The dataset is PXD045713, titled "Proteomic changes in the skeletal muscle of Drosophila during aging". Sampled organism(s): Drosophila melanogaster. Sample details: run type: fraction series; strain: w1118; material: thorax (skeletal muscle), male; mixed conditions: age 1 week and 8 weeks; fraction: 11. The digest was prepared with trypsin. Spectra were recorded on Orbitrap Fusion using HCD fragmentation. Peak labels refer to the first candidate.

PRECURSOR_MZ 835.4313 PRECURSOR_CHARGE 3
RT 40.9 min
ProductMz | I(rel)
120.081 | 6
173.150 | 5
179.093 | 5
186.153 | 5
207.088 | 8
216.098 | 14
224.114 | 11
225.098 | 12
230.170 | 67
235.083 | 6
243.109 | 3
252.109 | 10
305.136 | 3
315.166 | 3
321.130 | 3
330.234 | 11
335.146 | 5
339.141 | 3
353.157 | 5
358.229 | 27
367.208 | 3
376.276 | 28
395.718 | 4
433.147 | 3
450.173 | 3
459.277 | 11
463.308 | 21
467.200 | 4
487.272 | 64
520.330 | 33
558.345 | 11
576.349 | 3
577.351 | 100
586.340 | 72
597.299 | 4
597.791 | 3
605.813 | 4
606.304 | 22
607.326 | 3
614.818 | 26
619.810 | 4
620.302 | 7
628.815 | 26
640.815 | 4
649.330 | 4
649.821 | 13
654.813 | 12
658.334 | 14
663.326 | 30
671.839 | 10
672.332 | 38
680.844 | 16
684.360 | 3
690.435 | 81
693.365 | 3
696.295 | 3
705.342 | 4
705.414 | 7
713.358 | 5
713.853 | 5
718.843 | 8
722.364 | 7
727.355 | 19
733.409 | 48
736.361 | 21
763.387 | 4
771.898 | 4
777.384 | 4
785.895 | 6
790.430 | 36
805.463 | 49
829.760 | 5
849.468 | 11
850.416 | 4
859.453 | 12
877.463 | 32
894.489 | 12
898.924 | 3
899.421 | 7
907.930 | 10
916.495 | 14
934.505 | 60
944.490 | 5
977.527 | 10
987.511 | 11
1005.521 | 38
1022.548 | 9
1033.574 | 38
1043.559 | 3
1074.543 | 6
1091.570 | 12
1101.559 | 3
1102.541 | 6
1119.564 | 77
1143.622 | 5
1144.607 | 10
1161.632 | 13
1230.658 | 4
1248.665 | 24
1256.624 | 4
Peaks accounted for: 376.276 [y1], 463.308 [y2], 520.330 [y3], 577.351 [y4], 690.435 [y5], 805.463 [y6], 934.505 [y7], 1033.574 [y8], 1161.632 [y9], 1248.665 [y10], 693.365 [y11 2+], 358.229 [b1], 487.272 [b2], 586.340 [b3], 733.409 [b4], 790.430 [b5], 877.463 [b6], 1005.521 [b7], 1119.564 [b8], 1256.624 [b9], 628.815 [b9 2+], 672.332 [b10 2+], 736.361 [b11 2+], 785.895 [b12 2+], 850.416 [b13 2+], 907.930 [b14 2+], 916.495 [y7-H2O], 1143.622 [y9-H2O], 1144.607 [y9-NH3], 1230.658 [y10-H2O], 684.360 [y11-H2O 2+], 859.453 [b6-H2O], 987.511 [b7-H2O], 1101.559 [b8-H2O], 1102.541 [b8-NH3], 619.810 [b9-H2O 2+], 620.302 [b9-NH3 2+], 663.326 [b10-H2O 2+], 727.355 [b11-H2O 2+], 777.384 [b12-NH3 2+], 898.924 [b14-H2O 2+], 899.421 [b14-NH3 2+], 330.234 [a1], 459.277 [a2], 558.345 [a3], 705.414 [a4], 849.468 [a6], 977.527 [a7], 1091.570 [a8], 829.760 [parent-NH3 3+], 207.088 [internal-HS-H2O], 216.098 [internal-SQ], 224.114 [internal-NH-CO], 225.098 [internal-HS], 243.109 [internal-QN], 252.109 [internal-NH], 315.166 [internal-SQV], 321.130 [internal-NHS-H2O], 335.146 [internal-HSQ-H2O], 339.141 [internal-NHS], 353.157 [internal-HSQ], 467.200 [internal-SQNH], 120.081 [imm. F], 230.170 [intact tag]
Leading candidate: [TMT6plex]-QEVFGSQNHSQVEDLGGSK[TMT6plex]
Probability correct: 0.99
Alternative assignments: none
Explained intensity: 84% | Cleavages seen: 18 of 18 | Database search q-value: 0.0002 | Measured neutral mass: 2503.272 Da